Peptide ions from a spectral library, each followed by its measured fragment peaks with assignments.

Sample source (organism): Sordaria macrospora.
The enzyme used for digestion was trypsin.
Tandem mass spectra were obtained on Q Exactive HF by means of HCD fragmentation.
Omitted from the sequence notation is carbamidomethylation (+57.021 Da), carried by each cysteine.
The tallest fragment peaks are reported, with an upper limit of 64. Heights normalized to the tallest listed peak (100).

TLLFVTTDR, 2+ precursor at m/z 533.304
    [74.061,2.7] = a1
    [81.794,1.3]
    [84.045,1.5]
    [84.082,2.9]
    [84.641,1.3]
    [86.097,37.2] = L/I immonium
    [86.103,2.5]
    [101.072,7.7]
    [120.082,11.9] = F immonium
    [129.103,4.6]
    [130.087,2.4]
    [136.076,3.0]
    [141.103,7.0]
    [142.123,1.7]
    [143.119,2.5]
    [147.113,6.5]
    [169.098,2.8]
    [173.785,1.4]
    [175.120,19.9] = y1
    [187.145,100.0] = a2
    [199.108,3.1]
    [199.181,2.0]
    [201.123,2.1] = int VT
    [203.918,1.6]
    [215.139,51.6] = b2
    [219.149,1.7]
    [222.394,2.7]
    [227.104,5.0]
    [233.165,9.1] = int LF-CO
    [261.160,7.8] = int LF
    [273.119,1.7] = y2-NH3
    [283.203,1.8]
    [305.088,2.4]
    [305.123,1.4]
    [321.218,1.5]
    [328.223,8.7] = b3
    [374.165,2.4] = y3-NH3
    [391.192,2.5] = y3
    [395.227,1.6]
    [448.890,1.4]
    [475.218,1.4] = y4-NH3
    [492.242,19.5] = y4
    [591.309,28.8] = y5
    [639.950,1.6]
    [704.432,2.4]
    [738.380,38.2] = y6
    [833.464,2.0]
    [851.465,25.6] = y7
    [897.486,2.3]
Confidence in the match: high

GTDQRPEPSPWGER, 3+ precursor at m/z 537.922
    [113.071,20.9]
    [115.087,5.6]
    [120.081,3.2]
    [125.072,6.7]
    [129.102,16.4]
    [131.082,21.2] = a2
    [136.075,4.3]
    [141.066,26.3] = b2-H2O
    [149.046,3.9]
    [157.097,14.4] = int PS-CO
    [158.093,5.7] = y1-NH3
    [159.077,17.5] = b2
    [159.091,3.9] = W immonium
    [159.113,5.5]
    [167.056,6.2]
    [167.081,4.2] = int PS-H2O
    [169.061,12.0]
    [175.119,45.7] = y1
    [185.092,6.6] = int PS
    [186.088,27.4]
    [199.108,13.1] = int PE-CO
    [212.103,12.6]
    [224.312,3.9]
    [227.104,4.0] = int PE
    [256.093,6.6] = b3-H2O
    [256.144,12.4] = int PW-CO
    [257.125,3.7]
    [268.141,6.5]
    [283.050,3.1]
    [283.140,4.6]
    [284.140,13.5] = int PW
    [285.167,4.6] = int QR
    [299.062,23.1]
    [300.062,23.3]
    [301.060,28.4]
    [301.113,3.5]
    [361.184,35.4] = y3
    [417.037,13.6]
    [483.260,3.1]
    [511.262,18.6] = int QRPE
    [530.237,4.2] = y4-NH3
    [547.263,58.4] = y4
    [558.266,6.4] = b5
    [598.295,3.1]
    [603.289,3.5]
    [614.325,27.6]
    [626.293,6.6] = b11²⁺
    [627.290,11.3] = y5-NH3
    [644.316,100.0] = y5
    [667.350,6.0]
    [695.354,5.1]
    [727.337,5.1]
    [731.347,18.1] = y6
    [741.332,4.9]
    [742.422,6.5]
    [756.363,11.4] = a7
    [766.353,3.2] = b7-H2O
    [784.360,26.2] = b7
    [828.401,26.3] = y7
    [855.492,3.8]
    [950.436,5.7] = b9-H2O
    [968.441,5.9] = b9
    [1054.498,6.9] = y9
    [1268.509,3.1]
Confidence in the match: high